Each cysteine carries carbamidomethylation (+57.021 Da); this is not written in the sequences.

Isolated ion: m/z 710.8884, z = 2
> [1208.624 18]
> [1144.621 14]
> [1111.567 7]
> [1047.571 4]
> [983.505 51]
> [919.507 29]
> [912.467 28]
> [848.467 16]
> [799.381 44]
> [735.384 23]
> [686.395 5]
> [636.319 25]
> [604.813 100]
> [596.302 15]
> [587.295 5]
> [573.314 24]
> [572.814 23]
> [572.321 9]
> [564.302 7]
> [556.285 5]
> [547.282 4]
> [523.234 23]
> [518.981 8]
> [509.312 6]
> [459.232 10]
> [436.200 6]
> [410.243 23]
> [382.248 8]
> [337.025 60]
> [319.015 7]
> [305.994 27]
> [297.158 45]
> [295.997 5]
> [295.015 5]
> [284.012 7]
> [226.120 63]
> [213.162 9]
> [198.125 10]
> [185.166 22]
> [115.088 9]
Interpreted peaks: y(3) (436.200), y(4) (523.234), y(5) (636.319), y(6) (799.381), y(7) (912.467), y(8) (983.505), y(9) (1111.567), y(9)++ (556.285), y(10) (1208.624), y(10)++ (604.813), b(2) (213.162), b(5) (509.312), y(4)-CH4SO (459.232), y(5)-CH4SO (572.321), y(6)-CH4SO (735.384), y(7)-CH4SO (848.467), y(8)-CH4SO (919.507), y(9)-CH4SO (1047.571), y(9)-H2O++ (547.282), y(10)-CH4SO (1144.621), y(10)-CH4SO++ (572.814), y(10)-NH3++ (596.302), a(2) (185.166), internal-PQ-CO (198.125), internal-PQ (226.120), internal-PQA (297.158), internal-LPQA (410.243), internal-PQALYL (686.395), y(10)-CH4SO++ isotope (573.314)
Peptide call: VLPQALYLSNM[+15.9949]R
P(correct): 0.99
Runners-up: n/a
Intensity explained: 82%
From protein: Tumor necrosis factor alpha-induced protein 3 (TNFAIP3, P21580)
Protein positions: 5-16

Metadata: This one is from Homo sapiens. The data were collected using HCD fragmentation.